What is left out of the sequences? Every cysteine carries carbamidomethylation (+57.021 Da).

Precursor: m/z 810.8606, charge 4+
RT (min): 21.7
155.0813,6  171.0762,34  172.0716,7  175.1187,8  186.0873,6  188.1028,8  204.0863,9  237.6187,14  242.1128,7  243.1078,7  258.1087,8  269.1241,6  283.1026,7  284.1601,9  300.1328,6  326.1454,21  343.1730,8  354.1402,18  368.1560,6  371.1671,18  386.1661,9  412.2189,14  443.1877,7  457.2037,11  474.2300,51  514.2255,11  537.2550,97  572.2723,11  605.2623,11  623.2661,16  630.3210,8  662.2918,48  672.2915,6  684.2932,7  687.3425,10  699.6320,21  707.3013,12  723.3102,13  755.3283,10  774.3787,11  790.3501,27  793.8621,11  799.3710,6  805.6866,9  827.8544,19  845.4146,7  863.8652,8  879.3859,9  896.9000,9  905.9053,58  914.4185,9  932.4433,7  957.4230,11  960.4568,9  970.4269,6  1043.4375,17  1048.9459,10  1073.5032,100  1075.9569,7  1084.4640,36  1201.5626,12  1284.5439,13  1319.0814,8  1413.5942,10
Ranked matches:
#1 GANGAPGNDGAKGDAGAPGAPGS(+79.97)QGAPGLQGMP(+15.99)GER | 0.90
Mods: phosphorylation on S23 and oxidation on P33; Mass error: +2.5 ppm; Neutral mass: 3239.413 Da; Order not shown by the fragments: G1-N3, P6-P27, G28-L29, G31-M32, P33-E35
Explained peaks: 175.1187 -> y_1 | 474.2300 -> y_4 | 237.6187 -> y_4 2+ | 662.2918 -> y_6 | 790.3501 -> y_7 | 960.4568 -> y_9 | 957.4230 -> y_31 3+ | 243.1078 -> b_3 | 300.1328 -> b_4 | 371.1671 -> b_5 | 343.1730 -> y_3-H2O | 457.2037 -> y_4-NH3 | 283.1026 -> b_4-NH3 | 354.1402 -> b_5-NH3 | 269.1241 -> internal-PGN

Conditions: Proteins were proteolysed with trypsin. The peptide ions were fragmented by HCD.